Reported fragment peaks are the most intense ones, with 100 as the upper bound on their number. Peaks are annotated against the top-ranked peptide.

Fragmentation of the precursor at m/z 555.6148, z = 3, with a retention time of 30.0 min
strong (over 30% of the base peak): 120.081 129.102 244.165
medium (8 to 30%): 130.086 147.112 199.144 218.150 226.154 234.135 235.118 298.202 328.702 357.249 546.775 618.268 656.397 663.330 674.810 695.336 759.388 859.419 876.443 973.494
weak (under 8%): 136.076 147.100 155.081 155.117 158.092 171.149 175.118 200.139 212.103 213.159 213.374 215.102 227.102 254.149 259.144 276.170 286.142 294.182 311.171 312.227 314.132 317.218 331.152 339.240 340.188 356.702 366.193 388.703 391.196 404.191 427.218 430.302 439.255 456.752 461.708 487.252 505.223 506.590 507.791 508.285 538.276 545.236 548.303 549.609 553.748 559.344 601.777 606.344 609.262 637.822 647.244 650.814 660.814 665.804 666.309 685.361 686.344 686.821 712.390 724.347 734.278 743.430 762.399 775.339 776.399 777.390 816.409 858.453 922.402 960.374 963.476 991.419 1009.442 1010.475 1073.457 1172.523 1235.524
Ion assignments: 147.112 [y1], 218.150 [y2], 317.218 [y3], 430.302 [y4], 559.344 [y5], 656.397 [y6], 328.702 [y6^2+], 743.430 [y7], 858.453 [y8], 637.822 [y11^2+], 695.336 [y12^2+], 759.388 [y13^2+], 506.590 [y13^3+], 276.170 [b2], 391.196 [b3], 404.191 [b6^2+], 922.402 [b7], 461.708 [b7^2+], 1009.442 [b8], 505.223 [b8^2+], 553.748 [b9^2+], 1235.524 [b10], 618.268 [b10^2+], 674.810 [b11^2+], 724.347 [b12^2+], 129.102 [y1-H2O], 130.086 [y1-NH3], 200.139 [y2-H2O], 686.821 [y12-NH3^2+], 259.144 [b2-NH3], 991.419 [b8-H2O], 545.236 [b9-NH3^2+], 609.262 [b10-H2O^2+], 665.804 [b11-H2O^2+], 549.609 [prec-H2O^3+], 314.132 [int. SPE], 340.188 [int. PEL], 427.218 [int. SPEL], 439.255 [int. PELV], 120.081 [imm. F], 666.309 [b11-H2O^2+ iso1]
Candidate: FKDREMDSPELVAK, high, 99%
Modified residues: none
Molecular formula: C72H117N19O24S
Calculated monoisotopic mass: 1663.8240 Da
Precursor mass error: -0.8 ppm
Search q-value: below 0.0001
Order not fixed by the main ion series: R4-M6

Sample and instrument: Sampled organism(s): Maribacter sp. MAR_2009_72. Sample details: strain: MAR_2009_72 (DSM 29384); material: cells; medium: HaHa_100V with 0.3 g/L casamino acids; treatment: galactose; dose: 2 g/L; time: harvest at OD600 0.25. Enzyme: trypsin. Instrument and fragmentation method: Q Exactive HF, HCD.